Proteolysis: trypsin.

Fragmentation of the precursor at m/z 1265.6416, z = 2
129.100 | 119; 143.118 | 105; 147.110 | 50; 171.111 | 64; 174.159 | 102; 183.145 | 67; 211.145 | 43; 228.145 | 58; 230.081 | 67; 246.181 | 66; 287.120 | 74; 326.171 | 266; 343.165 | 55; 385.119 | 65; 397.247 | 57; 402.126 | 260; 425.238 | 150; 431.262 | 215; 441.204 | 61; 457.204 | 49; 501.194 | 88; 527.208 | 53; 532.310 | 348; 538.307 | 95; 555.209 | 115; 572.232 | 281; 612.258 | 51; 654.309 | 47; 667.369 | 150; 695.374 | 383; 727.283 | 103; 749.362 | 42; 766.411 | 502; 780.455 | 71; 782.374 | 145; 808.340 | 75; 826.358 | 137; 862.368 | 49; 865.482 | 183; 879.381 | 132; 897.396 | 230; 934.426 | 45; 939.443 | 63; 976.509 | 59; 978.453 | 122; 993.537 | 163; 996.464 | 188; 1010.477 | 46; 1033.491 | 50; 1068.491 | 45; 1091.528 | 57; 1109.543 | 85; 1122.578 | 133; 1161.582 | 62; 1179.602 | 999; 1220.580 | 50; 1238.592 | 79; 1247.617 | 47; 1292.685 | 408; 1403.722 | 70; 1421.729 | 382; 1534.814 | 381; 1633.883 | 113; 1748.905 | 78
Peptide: AVGDNDPLDVLEIGEQVAYTGQVK
Probability: 99%
Modified residues: none
Theoretical neutral mass: 2529.2599 Da
Mass error: +3.5 ppm
Backbone bonds with an ion: 19 of 23
Residues the ladder does not order: A1-V2, G3-D4, P7-L8, G21-Q22
Fragment assignments:
| m/z | ion |
|---|---|
| 143.118 | a2 |
| 147.110 | y1 |
| 171.111 | b2 |
| 211.145 | int PL |
| 246.181 | y2 |
| 326.171 | int DPL |
| 343.165 | b4 |
| 402.126 | int GDND |
| 425.238 | int PLDV |
| 431.262 | y4 |
| 457.204 | b5 |
| 532.310 | y5 |
| 555.209 | b6-NH3 |
| 572.232 | b6 |
| 667.369 | int PLDVLE |
| 695.374 | y6 |
| 766.411 | y7 |
| 782.374 | b8 |
| 865.482 | y8 |
| 879.381 | b9-H2O |
| 897.396 | b9 |
| 976.509 | y9-NH3 |
| 978.453 | b10-H2O |
| 993.537 | y9 |
| 996.464 | b10 |
| 1091.528 | b11-H2O |
| 1109.543 | b11 |
| 1122.578 | y10 |
| 1161.582 | y11-H2O |
| 1179.602 | y11 |
| 1220.580 | b12-H2O |
| 1238.592 | b12 |
| 1292.685 | y12 |
| 1403.722 | y13-H2O |
| 1421.729 | y13 |
| 1534.814 | y14 |
| 1633.883 | y15 |
| 1748.905 | y16 |